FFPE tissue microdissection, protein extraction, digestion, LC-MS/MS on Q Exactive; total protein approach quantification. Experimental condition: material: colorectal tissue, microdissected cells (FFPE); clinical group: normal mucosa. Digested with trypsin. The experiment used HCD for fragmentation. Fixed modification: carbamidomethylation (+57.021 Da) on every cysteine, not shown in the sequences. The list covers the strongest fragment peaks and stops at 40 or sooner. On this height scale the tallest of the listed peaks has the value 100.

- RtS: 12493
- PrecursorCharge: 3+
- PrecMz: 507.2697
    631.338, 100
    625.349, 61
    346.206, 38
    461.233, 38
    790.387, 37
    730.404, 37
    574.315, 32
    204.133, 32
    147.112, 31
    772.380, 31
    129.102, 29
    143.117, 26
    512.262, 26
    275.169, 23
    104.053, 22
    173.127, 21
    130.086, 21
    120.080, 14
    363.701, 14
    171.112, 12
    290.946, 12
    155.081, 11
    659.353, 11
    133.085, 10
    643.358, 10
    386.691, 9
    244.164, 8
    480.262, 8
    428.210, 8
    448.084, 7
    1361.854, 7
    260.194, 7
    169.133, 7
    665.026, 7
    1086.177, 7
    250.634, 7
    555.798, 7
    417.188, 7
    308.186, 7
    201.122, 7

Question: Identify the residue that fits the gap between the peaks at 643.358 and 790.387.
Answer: The distance between the peaks is 147.029, which fits the residue mass of methionine (M) with oxidation, 147.035.

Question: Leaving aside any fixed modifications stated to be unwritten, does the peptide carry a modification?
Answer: Yep: oxidation on M6.

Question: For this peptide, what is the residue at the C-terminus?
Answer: K, that is, lysine.

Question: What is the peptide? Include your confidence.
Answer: {"EMRILM[Oxidation]VGLDAAGK": "99%"}

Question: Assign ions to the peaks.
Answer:
m/z 147.112: y1
m/z 204.133: y2
m/z 275.169: y3
m/z 346.206: y4
m/z 461.233: y5
m/z 574.315: y6
m/z 631.338: y7
m/z 730.404: y8
m/z 417.188: b3
m/z 643.358: b5
m/z 790.387: b6
m/z 129.102: y1-18
m/z 130.086: y1-17
m/z 512.262: b4-18
m/z 625.349: b5-18
m/z 772.380: b6-18
m/z 386.691: b6-18^2
m/z 143.117: GL-28 internal
m/z 171.112: GL internal
m/z 104.053: imm(M)

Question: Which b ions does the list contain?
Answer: b3, b5 and b6.

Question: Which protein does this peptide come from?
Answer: ADP-ribosylation factor 1 (ARF1, P84077), residues 17 to 30 (not unique: other genes encoding it, 1).

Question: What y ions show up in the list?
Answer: y1, y2, y3, y4, y5, y6, y7 and y8.